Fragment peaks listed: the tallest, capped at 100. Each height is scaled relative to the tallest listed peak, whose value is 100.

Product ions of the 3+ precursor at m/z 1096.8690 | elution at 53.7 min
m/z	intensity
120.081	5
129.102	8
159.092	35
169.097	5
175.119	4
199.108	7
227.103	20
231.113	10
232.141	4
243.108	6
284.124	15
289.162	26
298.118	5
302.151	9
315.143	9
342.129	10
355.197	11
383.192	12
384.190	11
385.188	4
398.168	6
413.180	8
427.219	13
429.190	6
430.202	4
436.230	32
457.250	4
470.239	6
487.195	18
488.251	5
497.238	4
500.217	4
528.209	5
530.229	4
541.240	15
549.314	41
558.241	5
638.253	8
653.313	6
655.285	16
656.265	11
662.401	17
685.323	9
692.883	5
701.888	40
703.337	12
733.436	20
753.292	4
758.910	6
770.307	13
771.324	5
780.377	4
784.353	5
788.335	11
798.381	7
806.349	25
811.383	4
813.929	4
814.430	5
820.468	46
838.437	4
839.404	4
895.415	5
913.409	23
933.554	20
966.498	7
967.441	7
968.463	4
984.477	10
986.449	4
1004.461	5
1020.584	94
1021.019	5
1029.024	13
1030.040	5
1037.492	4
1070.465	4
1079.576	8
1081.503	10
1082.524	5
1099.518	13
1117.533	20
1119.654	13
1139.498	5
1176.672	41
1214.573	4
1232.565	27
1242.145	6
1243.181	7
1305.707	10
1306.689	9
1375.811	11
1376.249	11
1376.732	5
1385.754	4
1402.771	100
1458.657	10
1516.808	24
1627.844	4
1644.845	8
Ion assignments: 175.119: y1 +R | 232.141: y2 +G | 289.162: y3 +G | 436.230: y4 +F | 549.314: y5 +L | 662.401: y6 +I | 733.436: y7 +A | 820.468: y8 +S | 933.554: y9 +L | 1020.584: y10 +S | 1119.654: y11 +V | 1176.672: y12 +G | 1305.707: y13 +E | 1402.771: y14 +P | 701.888: y14^2+ | 1516.808: y15 +N | 758.910: y15^2+ | 1029.024: y19^2+ | 1242.145: y23^2+ | 488.251: b5 | 703.337: b7 +SQ | 806.349: b8 +C | 1004.461: b10 +PT | 1117.533: b11 +I | 1232.565: b12 +D | 1458.657: b14 +PE | 1385.754: y14-NH3 | 692.883: y14-H2O^2+ | 1627.844: y16-NH3 | 813.929: y16-H2O^2+ | 814.430: y16-NH3^2+ | 231.113: b2-H2O | 302.151: b3-H2O | 470.239: b5-H2O | 685.323: b7-H2O | 788.335: b8-H2O | 986.449: b10-H2O | 1099.518: b11-H2O | 169.097: int AP | 199.108: int PT | 227.103: int PE | 243.108: int QN | 284.124: int PEG | 315.143: int WQ | 342.129: int DPE | 383.192: int PEGV | 384.190: int PASQ | 398.168: int NPEG | 413.180: int PEW | 427.219: int PTID | 429.190: int WQN | 487.195: int PASQC | 528.209: int DPEW | 541.240: int PEWQ | 653.313: int PTIDPE | 655.285: int PEWQN | 120.081: Imm-F | 159.092: Imm-W
Best hit: FTAPASQCPTIDPEWQNPEGVSLSAILFGGR 99%
Elemental formula: C147H222N38O46S; Matched intensity: 78%; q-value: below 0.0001; Protein: Phosphoenolpyruvate carboxykinase [GTP] (pckG, B2URF0); Location: 394-424; Measured neutral mass: 3287.585 Da; Residues the ladder does not order: F1-A5, S6-Q7, P9-T10, P13-E14, W15-Q16

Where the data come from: In terms of species, the sample is from Akkermansia muciniphila ATCC BAA-835. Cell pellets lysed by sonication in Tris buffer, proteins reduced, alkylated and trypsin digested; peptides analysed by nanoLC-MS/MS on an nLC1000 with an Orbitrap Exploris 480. The sample: strain: MucT (ATCC BAA-835); material: cells; medium: basal medium; treatment: vehicle control; time: 12 h. The proteins were cleaved with trypsin. Acquired on Orbitrap Exploris 480 with HCD.